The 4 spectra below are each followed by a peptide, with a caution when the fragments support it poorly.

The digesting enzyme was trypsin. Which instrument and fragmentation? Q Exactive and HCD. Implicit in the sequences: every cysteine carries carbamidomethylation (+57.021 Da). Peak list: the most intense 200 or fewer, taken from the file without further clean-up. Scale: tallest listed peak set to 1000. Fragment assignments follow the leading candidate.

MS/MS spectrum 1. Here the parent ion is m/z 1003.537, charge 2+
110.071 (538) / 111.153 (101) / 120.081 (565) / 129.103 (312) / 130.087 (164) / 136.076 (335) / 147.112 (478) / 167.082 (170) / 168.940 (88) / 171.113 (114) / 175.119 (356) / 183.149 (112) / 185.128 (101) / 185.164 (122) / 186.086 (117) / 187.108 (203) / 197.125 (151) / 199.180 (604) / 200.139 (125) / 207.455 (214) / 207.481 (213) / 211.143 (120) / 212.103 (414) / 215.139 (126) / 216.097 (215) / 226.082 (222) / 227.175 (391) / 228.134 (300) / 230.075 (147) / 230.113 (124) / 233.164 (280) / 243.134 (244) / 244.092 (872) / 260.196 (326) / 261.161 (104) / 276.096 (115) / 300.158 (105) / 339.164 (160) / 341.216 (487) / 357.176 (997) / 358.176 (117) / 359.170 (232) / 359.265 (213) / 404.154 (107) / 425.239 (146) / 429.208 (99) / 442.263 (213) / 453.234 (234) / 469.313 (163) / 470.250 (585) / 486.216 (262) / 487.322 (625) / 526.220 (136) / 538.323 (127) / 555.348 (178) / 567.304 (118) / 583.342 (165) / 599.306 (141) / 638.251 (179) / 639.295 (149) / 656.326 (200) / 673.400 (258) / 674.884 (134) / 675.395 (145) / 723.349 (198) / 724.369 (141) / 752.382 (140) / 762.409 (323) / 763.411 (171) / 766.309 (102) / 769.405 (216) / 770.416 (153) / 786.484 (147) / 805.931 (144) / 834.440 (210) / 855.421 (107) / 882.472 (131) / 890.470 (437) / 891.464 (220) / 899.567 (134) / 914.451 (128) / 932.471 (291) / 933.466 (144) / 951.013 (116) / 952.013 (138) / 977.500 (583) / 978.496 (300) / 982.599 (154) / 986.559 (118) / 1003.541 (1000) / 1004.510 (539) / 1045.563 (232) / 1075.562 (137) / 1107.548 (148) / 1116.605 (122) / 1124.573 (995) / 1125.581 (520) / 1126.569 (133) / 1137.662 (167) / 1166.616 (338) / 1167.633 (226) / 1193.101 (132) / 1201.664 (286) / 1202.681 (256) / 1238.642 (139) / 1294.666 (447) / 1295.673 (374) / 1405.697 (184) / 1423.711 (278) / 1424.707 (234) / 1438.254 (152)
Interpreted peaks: 120.08 = immonium F, 129.10 = y1-18, 130.09 = y1-17, 147.11 = y1, 186.09 = int(GAG), 199.18 = a2, 216.10 = int(SGA), 227.18 = b2, 260.20 = y2, 339.16 = int(INE-18), 341.22 = b3, 357.18 = int(INE), 358.18 = int(INE) isotope, 359.27 = y3, 404.15 = int(GW(diox)Q), 453.23 = b4-17, 469.31 = y4-18, 486.22 = int(NELE), 487.32 = y4, 555.35 = a5, 583.34 = b5, 752.38 = b7-17, 762.41 = y6, 763.41 = y6 isotope, 769.41 = b7, 770.42 = b7 isotope, 890.47 = y8, 977.50 = y9, 978.50 = y9 isotope, 1107.55 = y10-17, 1124.57 = y10, 1125.58 = y10 isotope, 1294.67 = y12, 1295.67 = y12 isotope, 1405.70 = y13-18, 1423.71 = y13, 1424.71 = y13 isotope
Peptide call: IINELEGIFSGAGW(diox)QVLK
Match confidence: 70%
Other possibilities: none in contention

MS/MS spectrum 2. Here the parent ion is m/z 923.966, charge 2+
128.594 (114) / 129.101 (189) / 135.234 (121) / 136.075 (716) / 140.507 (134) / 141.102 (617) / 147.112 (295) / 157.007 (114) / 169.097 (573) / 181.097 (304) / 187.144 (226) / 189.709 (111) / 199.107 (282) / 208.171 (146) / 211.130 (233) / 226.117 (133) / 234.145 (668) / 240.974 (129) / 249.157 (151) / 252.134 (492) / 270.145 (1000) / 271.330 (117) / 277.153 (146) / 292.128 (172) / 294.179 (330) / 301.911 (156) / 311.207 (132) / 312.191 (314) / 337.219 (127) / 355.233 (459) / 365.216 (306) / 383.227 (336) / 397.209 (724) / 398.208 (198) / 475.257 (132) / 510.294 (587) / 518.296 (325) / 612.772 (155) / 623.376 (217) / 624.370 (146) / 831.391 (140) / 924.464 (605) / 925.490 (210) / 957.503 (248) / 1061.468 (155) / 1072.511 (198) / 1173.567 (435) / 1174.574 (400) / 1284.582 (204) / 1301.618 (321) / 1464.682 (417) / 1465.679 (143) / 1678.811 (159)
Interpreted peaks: 129.10 = y1-18, 136.08 = immonium Y, 141.10 = a2, 147.11 = y1, 169.10 = b2, 181.10 = int(PT-18), 199.11 = int(PT), 234.15 = y2, 249.16 = int(LY-28), 252.13 = b3-18, 270.15 = b3, 277.15 = int(LY), 292.13 = int(YQ), 294.18 = int(PTL-18), 312.19 = int(PTL), 355.23 = a4, 365.22 = b4-18, 383.23 = b4, 397.21 = y3, 475.26 = int(PTLY), 510.29 = y4, 623.38 = y5, 831.39 = y14-17^2, 957.50 = y8, 1061.47 = b10, 1072.51 = y9, 1173.57 = y10, 1174.57 = y10 isotope, 1284.58 = y11-17, 1301.62 = y11, 1464.68 = y12, 1465.68 = y12 isotope, 1678.81 = y14
Peptide call: APTLYQTN(deam)GNYLLYSK
Match confidence: 98%
Other possibilities: none in contention
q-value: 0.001

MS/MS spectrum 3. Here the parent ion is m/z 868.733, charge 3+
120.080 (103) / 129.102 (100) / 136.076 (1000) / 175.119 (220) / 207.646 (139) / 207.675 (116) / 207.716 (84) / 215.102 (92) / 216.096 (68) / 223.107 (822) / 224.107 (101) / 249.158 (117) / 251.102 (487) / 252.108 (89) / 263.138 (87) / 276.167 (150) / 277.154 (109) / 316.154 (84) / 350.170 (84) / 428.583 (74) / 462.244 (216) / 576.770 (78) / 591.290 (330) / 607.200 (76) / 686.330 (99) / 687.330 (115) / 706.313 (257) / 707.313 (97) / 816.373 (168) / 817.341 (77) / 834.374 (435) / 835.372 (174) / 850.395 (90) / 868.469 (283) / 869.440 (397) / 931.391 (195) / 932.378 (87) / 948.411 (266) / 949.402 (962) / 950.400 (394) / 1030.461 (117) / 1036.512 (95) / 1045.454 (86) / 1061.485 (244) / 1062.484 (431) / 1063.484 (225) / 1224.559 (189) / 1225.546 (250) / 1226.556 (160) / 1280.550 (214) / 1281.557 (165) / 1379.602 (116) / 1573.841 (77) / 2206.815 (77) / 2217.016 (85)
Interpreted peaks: 136.08 = immonium Y, 175.12 = y1, 215.10 = int(VD), 223.11 = a2, 249.16 = int(YL-28), 251.10 = b2, 252.11 = b2 isotope, 263.14 = int(YV), 276.17 = y2, 277.15 = int(YL), 350.17 = b3, 462.24 = y3, 591.29 = y4, 706.31 = y5, 707.31 = y5 isotope, 816.37 = y6-18, 817.34 = y6-17, 834.37 = y6, 835.37 = y6 isotope, 931.39 = y7-18, 932.38 = y7-17, 949.40 = y7, 950.40 = y7 isotope, 1045.45 = y8-17, 1061.49 = y17-18^2, 1062.48 = y8, 1063.48 = y8 isotope, 1225.55 = y9, 1226.56 = y9 isotope, 1280.55 = b11, 1281.56 = b11 isotope
Peptide call: SYVDTQDKVDEVYLN(deam)QDEWTR
Match confidence: 98%
Other possibilities: none in contention
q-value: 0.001

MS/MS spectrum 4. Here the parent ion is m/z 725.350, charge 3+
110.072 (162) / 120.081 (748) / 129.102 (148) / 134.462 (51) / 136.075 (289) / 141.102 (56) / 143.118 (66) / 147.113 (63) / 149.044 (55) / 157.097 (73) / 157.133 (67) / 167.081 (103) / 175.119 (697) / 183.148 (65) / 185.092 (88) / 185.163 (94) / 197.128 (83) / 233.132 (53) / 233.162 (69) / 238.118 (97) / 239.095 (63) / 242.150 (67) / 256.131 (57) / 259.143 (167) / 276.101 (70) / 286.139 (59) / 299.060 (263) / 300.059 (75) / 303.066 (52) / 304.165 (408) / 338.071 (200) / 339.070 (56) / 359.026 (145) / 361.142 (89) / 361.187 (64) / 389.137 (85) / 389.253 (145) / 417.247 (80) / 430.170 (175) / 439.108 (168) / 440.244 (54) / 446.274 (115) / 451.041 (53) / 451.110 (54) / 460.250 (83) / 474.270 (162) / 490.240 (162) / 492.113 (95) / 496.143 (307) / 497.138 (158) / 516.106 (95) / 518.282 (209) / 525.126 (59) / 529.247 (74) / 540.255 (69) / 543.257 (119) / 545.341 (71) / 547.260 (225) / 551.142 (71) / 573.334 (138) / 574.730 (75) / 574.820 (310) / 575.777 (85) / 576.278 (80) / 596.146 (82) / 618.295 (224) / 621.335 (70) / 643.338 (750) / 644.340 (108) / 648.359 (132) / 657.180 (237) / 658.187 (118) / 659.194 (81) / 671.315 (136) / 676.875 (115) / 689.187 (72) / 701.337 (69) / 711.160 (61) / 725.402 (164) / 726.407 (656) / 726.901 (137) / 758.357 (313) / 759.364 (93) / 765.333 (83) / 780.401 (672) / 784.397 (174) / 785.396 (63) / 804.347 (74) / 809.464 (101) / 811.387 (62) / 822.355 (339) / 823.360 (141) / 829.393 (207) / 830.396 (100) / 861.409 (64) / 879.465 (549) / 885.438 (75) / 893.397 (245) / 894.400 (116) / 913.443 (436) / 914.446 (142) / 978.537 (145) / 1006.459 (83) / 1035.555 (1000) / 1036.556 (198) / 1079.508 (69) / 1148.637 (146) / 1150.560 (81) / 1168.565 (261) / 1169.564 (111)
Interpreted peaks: 110.07 = immonium H, 136.08 = immonium Y, 175.12 = y1, 238.12 = int(PSA-18), 242.15 = int(LAG), 256.13 = int(PSA), 276.10 = int(AGM(ox)), 430.17 = b3, 490.24 = y3, 529.25 = y4-18, 540.26 = b9-18^2, 543.26 = b4, 547.26 = y4, 575.78 = b10-18^2, 576.28 = b10-18^2 isotope, 618.30 = y5, 671.32 = b5, 701.34 = y6-64, 758.36 = y7-64, 759.36 = y7-64 isotope, 765.33 = y6, 784.40 = b6, 785.40 = b6 isotope, 822.36 = y7, 823.36 = y7 isotope, 829.39 = y8-64, 830.40 = y8-64 isotope, 893.40 = y8, 894.40 = y8 isotope, 913.44 = b7, 914.45 = b7 isotope, 1079.51 = b9-18, 1150.56 = b10-18, 1168.57 = b10, 1169.56 = b10 isotope
Peptide call: YEHIQLEPSALAGM(ox)AGPW(diox)R
Match confidence: 90%
Other possibilities: none in contention
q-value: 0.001